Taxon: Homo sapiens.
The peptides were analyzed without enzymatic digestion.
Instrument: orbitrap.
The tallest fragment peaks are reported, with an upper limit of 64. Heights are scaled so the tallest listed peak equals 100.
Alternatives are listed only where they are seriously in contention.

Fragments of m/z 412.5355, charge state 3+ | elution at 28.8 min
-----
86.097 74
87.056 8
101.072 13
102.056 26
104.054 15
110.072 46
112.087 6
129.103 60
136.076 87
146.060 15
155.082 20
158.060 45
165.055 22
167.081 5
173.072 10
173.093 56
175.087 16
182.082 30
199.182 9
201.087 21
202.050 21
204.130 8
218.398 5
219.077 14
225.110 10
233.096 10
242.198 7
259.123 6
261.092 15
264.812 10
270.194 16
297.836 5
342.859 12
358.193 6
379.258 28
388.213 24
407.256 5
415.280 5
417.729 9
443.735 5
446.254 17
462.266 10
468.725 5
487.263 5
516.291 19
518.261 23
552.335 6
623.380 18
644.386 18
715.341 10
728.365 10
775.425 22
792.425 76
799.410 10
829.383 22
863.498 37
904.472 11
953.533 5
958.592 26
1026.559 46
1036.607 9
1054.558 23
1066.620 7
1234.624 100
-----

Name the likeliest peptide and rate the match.
AEMEMKNRQV
ID confidence: secure

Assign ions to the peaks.
y4 at 516.291, y5 at 644.386, y6 at 775.425, y6^2 at 388.213, y7 at 904.472, y8^2 at 518.261, b2 at 201.087, y7-18^2 at 443.735, a2 at 173.093, Imm-N at 87.056, Imm-Q at 101.072, Imm-E at 102.056, Imm-M at 104.054, Imm-R-17 at 112.087
Probably mixed in: RLHNDRVYY, charge 3, m/z 412.55; its peaks: y1 at 182.082, b2 at 270.194, b3 at 407.256, y5 at 715.341, b6 at 792.425, y6 at 829.383, b8 at 1054.558